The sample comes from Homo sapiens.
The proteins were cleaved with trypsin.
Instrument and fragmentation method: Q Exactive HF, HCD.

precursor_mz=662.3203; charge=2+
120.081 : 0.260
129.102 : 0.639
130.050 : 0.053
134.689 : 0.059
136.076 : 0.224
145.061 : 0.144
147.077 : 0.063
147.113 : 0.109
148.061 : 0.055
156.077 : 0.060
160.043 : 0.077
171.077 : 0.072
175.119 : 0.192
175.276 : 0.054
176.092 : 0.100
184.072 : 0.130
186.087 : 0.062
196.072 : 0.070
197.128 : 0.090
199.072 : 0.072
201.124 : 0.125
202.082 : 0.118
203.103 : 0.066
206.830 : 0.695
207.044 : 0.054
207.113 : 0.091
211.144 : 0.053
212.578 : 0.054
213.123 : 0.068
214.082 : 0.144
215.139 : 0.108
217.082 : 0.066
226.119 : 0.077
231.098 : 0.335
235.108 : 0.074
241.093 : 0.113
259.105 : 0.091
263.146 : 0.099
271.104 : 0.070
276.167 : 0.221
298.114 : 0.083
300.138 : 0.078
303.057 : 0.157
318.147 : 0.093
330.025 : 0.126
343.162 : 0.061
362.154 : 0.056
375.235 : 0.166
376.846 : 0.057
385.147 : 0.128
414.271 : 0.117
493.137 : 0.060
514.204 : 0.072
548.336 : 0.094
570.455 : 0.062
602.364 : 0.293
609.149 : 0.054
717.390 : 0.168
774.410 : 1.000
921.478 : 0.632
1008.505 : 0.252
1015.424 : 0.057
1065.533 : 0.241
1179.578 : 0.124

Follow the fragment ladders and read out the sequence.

At charge 2+, a precursor m/z of 662.3203 gives a neutral mass of 1322.626 Da.

We read the y series from the C-terminus, starting from water plus a proton (19.018):
y1 175.119: +156.101 = R
y2 276.167: +101.048 = T
y3 375.235: +99.068 = V
y5 602.364: +227.129 = maybe A + R, or L/I + N, or Q + V; order not shown
y6 717.390: +115.026 = D
y7 774.410: +57.020 = G
y8 921.478: +147.068 = F
y9 1008.505: +87.027 = S
y10 1065.533: +57.028 = G
y? 1179.578: +114.045 = tentatively N, or G + G
Remainder from the last y ion to MH+: 144.06 = maybe G + S; order not shown

Reading the b ions from the N-terminus, with a proton (1.007) as the start:
b2 145.061: +144.054 = maybe G + S; order not shown
b3 202.082: +57.021 = G
b4 259.105: +57.023 = G

So far the sequence reads (144.054 Da)GGGSFGD(227.129 Da)VTR, with masses in place of the unread parts.

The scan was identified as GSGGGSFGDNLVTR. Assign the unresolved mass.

GS accounts for the 144.054 gap (calc. 144.053).
NL accounts for the 227.129 gap (calc. 227.127).
The whole peptide comes to 1322.621 Da, against 1322.626 measured.

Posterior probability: 0.99
Matched peaks:
* 120.081 = immonium F
* 145.061 = b2
* 175.119 = y1
* 184.072 = b3-H2O
* 201.124 = internal-VT
* 202.082 = b3
* 207.113 = internal-SF-CO
* 235.108 = internal-SF
* 241.093 = b4-H2O
* 259.105 = b4
* 276.167 = y2
* 298.114 = b5-H2O
* 343.162 = internal-DNL
* 375.235 = y3
* 385.147 = b6-H2O
* 602.364 = y5
* 717.390 = y6
* 774.410 = y7
* 921.478 = y8
* 1008.505 = y9
* 1065.533 = y10
* 1179.578 = y12